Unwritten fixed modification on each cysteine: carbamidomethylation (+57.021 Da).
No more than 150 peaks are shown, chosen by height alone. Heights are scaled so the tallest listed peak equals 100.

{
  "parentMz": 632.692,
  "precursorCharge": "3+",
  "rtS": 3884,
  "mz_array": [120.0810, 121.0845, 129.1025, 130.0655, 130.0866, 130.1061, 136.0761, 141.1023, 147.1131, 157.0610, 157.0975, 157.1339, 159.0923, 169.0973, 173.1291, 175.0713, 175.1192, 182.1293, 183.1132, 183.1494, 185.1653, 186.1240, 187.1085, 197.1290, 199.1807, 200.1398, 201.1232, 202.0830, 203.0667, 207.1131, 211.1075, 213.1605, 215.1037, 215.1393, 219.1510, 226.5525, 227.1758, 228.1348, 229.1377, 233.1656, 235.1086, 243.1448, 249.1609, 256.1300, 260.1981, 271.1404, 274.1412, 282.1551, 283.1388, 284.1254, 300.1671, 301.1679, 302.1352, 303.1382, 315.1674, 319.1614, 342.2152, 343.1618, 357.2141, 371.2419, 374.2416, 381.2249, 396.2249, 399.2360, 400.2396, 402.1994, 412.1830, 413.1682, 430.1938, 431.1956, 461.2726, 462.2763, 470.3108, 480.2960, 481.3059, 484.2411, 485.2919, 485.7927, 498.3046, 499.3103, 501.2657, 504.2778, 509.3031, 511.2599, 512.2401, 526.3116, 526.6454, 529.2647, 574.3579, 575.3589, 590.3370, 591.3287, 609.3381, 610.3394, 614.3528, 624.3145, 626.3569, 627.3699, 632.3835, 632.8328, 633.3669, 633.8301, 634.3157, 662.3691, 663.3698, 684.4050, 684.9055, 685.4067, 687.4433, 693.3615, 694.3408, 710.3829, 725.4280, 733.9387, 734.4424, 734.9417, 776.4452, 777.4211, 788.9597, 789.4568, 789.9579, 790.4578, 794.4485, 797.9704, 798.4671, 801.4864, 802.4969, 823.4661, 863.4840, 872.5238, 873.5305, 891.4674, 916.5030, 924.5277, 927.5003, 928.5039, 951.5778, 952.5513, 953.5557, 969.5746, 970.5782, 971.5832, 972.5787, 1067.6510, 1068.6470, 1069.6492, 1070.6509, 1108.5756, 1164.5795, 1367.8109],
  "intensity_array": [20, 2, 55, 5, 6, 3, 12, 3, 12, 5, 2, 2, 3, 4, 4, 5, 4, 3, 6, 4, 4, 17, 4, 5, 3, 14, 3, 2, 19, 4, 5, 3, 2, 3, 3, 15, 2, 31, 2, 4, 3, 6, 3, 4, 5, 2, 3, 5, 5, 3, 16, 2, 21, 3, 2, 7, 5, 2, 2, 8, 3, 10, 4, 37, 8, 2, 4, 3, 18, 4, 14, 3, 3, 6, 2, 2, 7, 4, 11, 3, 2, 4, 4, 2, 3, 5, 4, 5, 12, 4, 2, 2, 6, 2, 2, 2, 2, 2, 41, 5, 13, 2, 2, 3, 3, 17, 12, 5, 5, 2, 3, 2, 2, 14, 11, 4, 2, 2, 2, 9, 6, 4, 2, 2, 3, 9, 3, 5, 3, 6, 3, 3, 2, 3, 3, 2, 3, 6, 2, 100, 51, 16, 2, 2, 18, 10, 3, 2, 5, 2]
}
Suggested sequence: SDVQVGGGKVPANLLSNLK
Chance of being right: 99%
Matched intensity: 67%; Backbone bonds with an ion: 14 of 18; Organism: Fervidobacterium pennivorans; Neutral mass: 1895.054 Da; Peptide ends: one end was not made by the enzyme; Order not fixed by the main ion series: S1-D2, G6-K9
Ions assigned: 129.10 y1-H2O, 130.09 y1-NH3, 130.11 y1-H2O iso1, 141.10 int PA-CO, 147.11 y1, 157.10 int VG, 169.10 int PA, 173.13 int LS-CO, 175.07 a2, 183.11 int LS-H2O, 186.12 int GK, 187.11 int DV-CO, 197.13 int VP, 199.18 int LL-CO, 200.14 int VQ-CO, 201.12 int LS, 202.08 int SN, 203.07 b2, 215.10 int DV, 227.18 int LL, 228.13 int VQ, 229.14 int VQ iso1, 243.14 int GGK, 260.20 y2, 271.14 int VGGG, 274.14 a3, 283.14 int PAN, 284.13 b3-H2O, 300.17 int GGGK, 301.17 int GGGK iso1, 302.14 b3, 303.14 b3 iso1, 315.17 int LSN, 342.22 int GGKV, 343.16 int DVQ, 357.21 y3-NH3, 374.24 y3, 396.22 int PANL, 402.20 a4, 412.18 b4-H2O, 413.17 b4-NH3, 430.19 b4, 431.20 b4 iso1, 461.27 y4, 462.28 y4 iso1, 485.29 y9(2+), 485.79 y9(2+) iso1, 501.27 a5, 511.26 b5-H2O, 512.24 b5-NH3, 526.31 y10-NH3(2+), 529.26 b5, 574.36 y5, 575.36 y5 iso1, 684.41 y14(2+), 684.91 y14(2+) iso1, 685.41 y14(2+) iso2, 687.44 y6, 725.43 y15-NH3(2+), 733.94 y15(2+), 734.44 y15(2+) iso1, 734.94 y15(2+) iso2, 788.96 y16-H2O(2+), 789.46 y16-NH3(2+), 789.96 y16-NH3(2+) iso1, 790.46 y16-NH3(2+) iso2, 797.97 y16(2+), 798.47 y16(2+) iso1, 801.49 y7, 802.50 y7 iso1, 872.52 y8, 873.53 y8 iso1, 927.50 b10, 928.50 b10 iso1, 952.55 y9-NH3, 953.56 y9-NH3 iso1, 969.57 y9, 970.58 y9 iso1, 971.58 y9 iso2, 972.58 y9 iso3, 1068.65 y10, 1069.65 y10 iso1, 1070.65 y10 iso2, 1367.81 y14

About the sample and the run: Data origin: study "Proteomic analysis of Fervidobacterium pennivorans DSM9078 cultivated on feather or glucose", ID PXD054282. The origin of the sample is Fervidobacterium pennivorans DSM 9078. Recorded for this sample: strain: DSM 9078; genome: CP003260. Proteolysis was carried out with trypsin. Spectra from Orbitrap Exploris 480.